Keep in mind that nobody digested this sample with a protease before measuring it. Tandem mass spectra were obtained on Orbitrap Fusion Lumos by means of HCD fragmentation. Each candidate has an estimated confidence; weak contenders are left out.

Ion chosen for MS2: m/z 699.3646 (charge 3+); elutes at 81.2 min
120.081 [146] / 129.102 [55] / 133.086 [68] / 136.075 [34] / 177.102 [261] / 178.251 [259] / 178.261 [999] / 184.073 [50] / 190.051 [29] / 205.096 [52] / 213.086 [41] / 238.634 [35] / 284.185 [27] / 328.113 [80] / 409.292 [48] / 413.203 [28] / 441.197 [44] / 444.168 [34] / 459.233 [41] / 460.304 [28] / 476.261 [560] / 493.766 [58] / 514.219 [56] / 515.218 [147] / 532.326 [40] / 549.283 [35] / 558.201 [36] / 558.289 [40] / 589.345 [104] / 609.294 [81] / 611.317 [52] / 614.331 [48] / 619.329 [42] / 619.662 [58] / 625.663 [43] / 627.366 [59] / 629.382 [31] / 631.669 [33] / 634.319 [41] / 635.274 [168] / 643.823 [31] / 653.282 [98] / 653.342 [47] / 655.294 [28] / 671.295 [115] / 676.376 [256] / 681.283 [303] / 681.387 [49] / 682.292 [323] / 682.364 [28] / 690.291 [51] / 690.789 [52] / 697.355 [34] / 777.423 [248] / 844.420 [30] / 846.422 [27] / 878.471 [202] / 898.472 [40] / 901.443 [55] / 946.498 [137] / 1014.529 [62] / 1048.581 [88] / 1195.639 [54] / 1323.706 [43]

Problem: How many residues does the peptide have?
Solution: 19 residues in total.

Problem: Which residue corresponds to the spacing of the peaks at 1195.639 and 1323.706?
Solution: It works out to 128.067, which fits glutamine (Q) (residue mass 128.059).

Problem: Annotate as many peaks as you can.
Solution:
120.081 → imm F
177.102 → a2
205.096 → b2
238.634 → y4 2+
328.113 → internal PDD
441.197 → internal PDDL
459.233 → y4-NH3
476.261 → y4
589.345 → y5
676.376 → y6
697.355 → internal PDDLKQ
777.423 → y7
878.471 → y8
901.443 → b8
946.498 → y17 2+
1048.581 → y10
1195.639 → y11
1323.706 → y12

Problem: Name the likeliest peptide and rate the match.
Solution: GFPDDLKQFGLTTSIPFRG
Estimated confidence: 99%

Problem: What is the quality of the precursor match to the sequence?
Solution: m/z (calc) = 699.3652; error = -0.9 ppm.

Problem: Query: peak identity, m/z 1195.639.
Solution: m/z 1195.639: y11, the last 11 residues (FGLTTSIPFRG), charge 1+.